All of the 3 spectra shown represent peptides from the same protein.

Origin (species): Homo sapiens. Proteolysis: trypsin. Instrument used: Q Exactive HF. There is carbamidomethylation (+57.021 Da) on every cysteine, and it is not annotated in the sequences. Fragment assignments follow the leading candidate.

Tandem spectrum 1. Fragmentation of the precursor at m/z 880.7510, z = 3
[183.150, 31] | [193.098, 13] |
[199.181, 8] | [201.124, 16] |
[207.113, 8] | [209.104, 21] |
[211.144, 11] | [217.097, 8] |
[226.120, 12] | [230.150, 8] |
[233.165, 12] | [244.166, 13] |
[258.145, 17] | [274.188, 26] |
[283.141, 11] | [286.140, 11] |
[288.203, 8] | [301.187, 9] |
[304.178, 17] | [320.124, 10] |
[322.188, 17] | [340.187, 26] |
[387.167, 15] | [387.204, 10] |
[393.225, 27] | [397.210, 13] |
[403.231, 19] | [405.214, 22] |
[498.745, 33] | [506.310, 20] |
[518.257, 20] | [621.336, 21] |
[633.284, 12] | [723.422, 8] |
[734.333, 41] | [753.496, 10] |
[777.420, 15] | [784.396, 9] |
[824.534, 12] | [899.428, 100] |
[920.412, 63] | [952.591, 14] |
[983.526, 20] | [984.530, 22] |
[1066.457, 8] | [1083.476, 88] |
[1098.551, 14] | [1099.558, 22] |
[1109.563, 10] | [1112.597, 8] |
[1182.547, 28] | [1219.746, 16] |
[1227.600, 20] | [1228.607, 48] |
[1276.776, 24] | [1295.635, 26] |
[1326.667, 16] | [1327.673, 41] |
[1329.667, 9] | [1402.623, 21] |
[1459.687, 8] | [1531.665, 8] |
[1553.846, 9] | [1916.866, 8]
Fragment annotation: 274.188 -> y2+ +VR, 403.231 -> y3+ +E, 518.257 -> y4+ +D, 633.284 -> y5+ +D, 734.333 -> y6+ +T, 920.412 -> y7+ +W, 1083.476 -> y8+ +Y, 1182.547 -> y9+ +V, 1402.623 -> y11+ +GY, 1531.665 -> y12+ +E, 209.104 -> b2+ +HA, 322.188 -> b3+ +I, 393.225 -> b4+ +A, 506.310 -> b5+ +I, 621.336 -> b6+ +D, 784.396 -> b7+ +Y, 899.428 -> b8+ +D, 498.745 -> b9++ +P, 1109.563 -> b10+ +L, 1295.635 -> b12+ +EG, 1066.457 -> y8-NH3+, 304.178 -> b3-H2O+, 183.150 -> int. PL-CO, 211.144 -> int. PL, 340.187 -> int. PLE, 397.210 -> int. PLEG
Peptide: HAIAIDYDPLEGYVYWTDDEVR, very high

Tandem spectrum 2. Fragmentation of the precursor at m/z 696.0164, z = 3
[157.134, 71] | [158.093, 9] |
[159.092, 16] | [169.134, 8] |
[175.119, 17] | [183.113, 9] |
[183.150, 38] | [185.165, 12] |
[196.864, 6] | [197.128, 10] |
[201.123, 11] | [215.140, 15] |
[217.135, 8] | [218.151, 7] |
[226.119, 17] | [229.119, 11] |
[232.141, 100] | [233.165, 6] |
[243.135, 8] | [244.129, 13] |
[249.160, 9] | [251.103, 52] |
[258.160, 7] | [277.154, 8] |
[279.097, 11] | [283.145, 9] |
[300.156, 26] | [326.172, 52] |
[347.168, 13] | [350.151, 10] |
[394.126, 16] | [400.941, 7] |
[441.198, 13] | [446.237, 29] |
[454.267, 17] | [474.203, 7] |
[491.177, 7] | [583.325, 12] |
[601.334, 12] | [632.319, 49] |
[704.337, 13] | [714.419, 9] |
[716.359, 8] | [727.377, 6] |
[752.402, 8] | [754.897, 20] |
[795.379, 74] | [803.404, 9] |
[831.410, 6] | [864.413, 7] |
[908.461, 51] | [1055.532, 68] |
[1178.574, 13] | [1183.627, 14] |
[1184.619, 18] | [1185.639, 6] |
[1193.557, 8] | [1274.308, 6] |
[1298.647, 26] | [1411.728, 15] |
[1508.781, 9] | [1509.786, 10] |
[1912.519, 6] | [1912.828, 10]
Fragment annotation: 175.119 -> y1+ +R, 232.141 -> y2+ +G, 347.168 -> y3+ +D, 446.237 -> y4+ +V, 632.319 -> y5+ +W, 795.379 -> y6+ +Y, 908.461 -> y7+ +I, 1055.532 -> y8+ +F, 1183.627 -> y9+ +K, 1298.647 -> y10+ +D, 1411.728 -> y11+ +L, 1508.781 -> y12+ +P, 754.897 -> y12++, 300.156 -> b3+ +AID, 1178.574 -> b10+, 158.093 -> y1-NH3+, 803.404 -> y13-H2O++, 157.134 -> a2+, 201.123 -> int. ID-CO, 229.119 -> int. ID, 244.129 -> int. DK, 249.160 -> int. IY-CO, 251.103 -> int. DY-CO, 277.154 -> int. IY, 279.097 -> int. DY, 326.172 -> int. DPL, 350.151 -> int. YW, 394.126 -> int. DYD, 441.198 -> int. DPLD, 454.267 -> int. PLDK, 491.177 -> int. DYDP, 601.334 -> int. PLDKF, 714.419 -> int. PLDKFI, 159.092 -> Imm-W, 1509.786 -> y12+ iso1
Peptide: AIDYDPLDKFIYWVDGR, very high

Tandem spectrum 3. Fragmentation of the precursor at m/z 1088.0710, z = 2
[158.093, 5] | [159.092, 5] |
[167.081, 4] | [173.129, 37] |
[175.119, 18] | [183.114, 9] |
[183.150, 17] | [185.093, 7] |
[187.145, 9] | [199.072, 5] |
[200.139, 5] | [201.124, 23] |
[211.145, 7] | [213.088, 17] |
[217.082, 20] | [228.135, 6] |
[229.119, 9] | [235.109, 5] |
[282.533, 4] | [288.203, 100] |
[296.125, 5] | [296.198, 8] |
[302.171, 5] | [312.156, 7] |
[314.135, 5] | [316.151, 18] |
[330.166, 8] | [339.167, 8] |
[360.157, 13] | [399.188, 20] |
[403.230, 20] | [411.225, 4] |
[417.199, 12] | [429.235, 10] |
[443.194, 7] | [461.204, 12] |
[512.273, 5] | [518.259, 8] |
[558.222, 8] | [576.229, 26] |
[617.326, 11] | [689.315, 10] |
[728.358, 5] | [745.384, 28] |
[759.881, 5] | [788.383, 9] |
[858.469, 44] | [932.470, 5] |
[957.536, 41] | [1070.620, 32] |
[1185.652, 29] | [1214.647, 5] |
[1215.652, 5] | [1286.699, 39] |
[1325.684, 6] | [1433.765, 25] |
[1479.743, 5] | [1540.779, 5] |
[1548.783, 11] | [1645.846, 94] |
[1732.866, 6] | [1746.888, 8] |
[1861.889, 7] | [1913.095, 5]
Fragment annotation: 175.119 -> y1+ +R, 288.203 -> y2+ +I, 403.230 -> y3+ +D, 518.259 -> y4+ +D, 617.326 -> y5+ +V, 745.384 -> y6+ +Q, 858.469 -> y7+ +L, 957.536 -> y8+ +V, 1070.620 -> y9+ +I, 1185.652 -> y10+ +D, 1286.699 -> y11+ +T, 1433.765 -> y12+ +F, 1548.783 -> y13+ +D, 1645.846 -> y14+ +P, 1746.888 -> y15+ +T, 201.124 -> b2+ +IS, 429.235 -> b4+ +LD, 158.093 -> y1-NH3+, 728.358 -> y6-NH3+, 183.114 -> b2-H2O+, 296.198 -> b3-H2O+, 411.225 -> b4-H2O+, 512.273 -> b5-H2O+, 1540.779 -> b14-H2O+, 173.129 -> a2+, 185.093 -> int. PD-CO, 199.072 -> int. DT-H2O, 200.139 -> int. QV-CO, 213.088 -> int. PD, 217.082 -> int. DT, 228.135 -> int. QV, 229.119 -> int. LD, 296.125 -> int. DTP-H2O, 312.156 -> int. LDT-H2O, 314.135 -> int. DTP, 316.151 -> int. SLD, 330.166 -> int. LDT, 360.157 -> int. PDF, 417.199 -> int. SLDT, 461.204 -> int. TPDF, 576.229 -> int. PDFTD, 689.315 -> int. PDFTDI
Peptide: ISLDTPDFTDIVLQVDDIR, very high

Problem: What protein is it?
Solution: Low-density lipoprotein receptor-related protein 5 (LRP5, O75197).